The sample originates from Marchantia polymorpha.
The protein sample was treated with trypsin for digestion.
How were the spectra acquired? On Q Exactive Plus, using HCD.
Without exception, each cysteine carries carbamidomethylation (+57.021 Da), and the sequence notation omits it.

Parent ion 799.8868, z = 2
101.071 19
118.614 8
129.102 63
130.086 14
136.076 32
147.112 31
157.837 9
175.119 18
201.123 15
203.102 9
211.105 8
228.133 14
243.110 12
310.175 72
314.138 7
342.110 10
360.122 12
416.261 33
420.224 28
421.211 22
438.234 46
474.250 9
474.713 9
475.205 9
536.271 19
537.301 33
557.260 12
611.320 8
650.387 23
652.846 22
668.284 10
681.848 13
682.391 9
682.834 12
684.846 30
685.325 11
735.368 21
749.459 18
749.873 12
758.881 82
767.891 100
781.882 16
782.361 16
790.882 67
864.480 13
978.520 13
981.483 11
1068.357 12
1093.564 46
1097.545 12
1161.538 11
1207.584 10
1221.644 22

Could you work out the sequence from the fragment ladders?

For precursor m/z 799.8868 and charge 2+: neutral mass 1597.759 Da.

Stepping through the y ions from the C-terminus, beginning from water plus a proton (19.018):
y1 147.112: +128.094 = K
y2 310.175: +163.063 = Y
y3 438.234: +128.059 = Q
y4 537.301: +99.067 = V
y5 650.387: +113.086 = L/I
y6 749.459: +99.072 = V
y7 864.480: +115.021 = D
y8 978.520: +114.040 = N
y9 1093.564: +115.044 = D
y10 1221.644: +128.080 = K
Gap between the last y ion and the whole peptide (MH+): 377.12 = a gap of unknown composition

The steps fix <gap 377.12>KDNDVLVQYK, where a mass stands for residues that they leave open. L stands for leucine or isoleucine, which have the same mass.

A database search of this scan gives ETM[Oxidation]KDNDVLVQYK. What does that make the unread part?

377.12 Da is ETM[Oxidation], whose residues add up to 377.126.
Total: 1597.766 Da calculated, 1597.759 Da from the precursor.

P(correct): 99%
Interpreted peaks:
mz,ion
101.071,Imm-Q
129.102,y(1)-H2O
130.086,y(1)-NH3
136.076,Imm-Y
147.112,y(1)
203.102,a(2)
228.133,int VQ
310.175,y(2)
360.122,b(3)-H2O
420.224,y(3)-H2O
421.211,y(3)-NH3
438.234,y(3)
475.205,b(8)^2+
537.301,y(4)
611.320,y(10)^2+
650.387,y(5)
652.846,y(11)-CH4SO^2+
684.846,y(11)^2+
735.368,y(12)^2+
749.459,y(6)
767.891,parent-CH4SO^2+
790.882,parent-H2O^2+
864.480,y(7)
978.520,y(8)
1093.564,y(9)
1097.545,b(10)-CH4SO
1161.538,b(10)
1221.644,y(10)